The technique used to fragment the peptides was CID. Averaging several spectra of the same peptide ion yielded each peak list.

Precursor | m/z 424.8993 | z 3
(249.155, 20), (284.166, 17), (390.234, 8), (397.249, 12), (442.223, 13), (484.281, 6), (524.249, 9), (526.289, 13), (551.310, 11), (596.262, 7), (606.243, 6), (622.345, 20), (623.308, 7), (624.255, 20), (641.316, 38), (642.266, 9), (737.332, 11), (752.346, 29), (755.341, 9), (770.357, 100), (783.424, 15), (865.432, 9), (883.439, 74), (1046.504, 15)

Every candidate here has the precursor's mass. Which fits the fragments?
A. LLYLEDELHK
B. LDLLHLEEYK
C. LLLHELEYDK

Candidate A: LLYLEDELHK.

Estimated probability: 0.99
Fragment annotation:
- 284.17: y2
- 390.23: b3
- 397.25: y3
- 442.22: y7(2+)
- 526.29: y4
- 623.31: y5-H2O
- 641.32: y5
- 752.35: y6-H2O
- 770.36: y6
- 865.43: y7-H2O
- 883.44: y7
- 1046.50: y8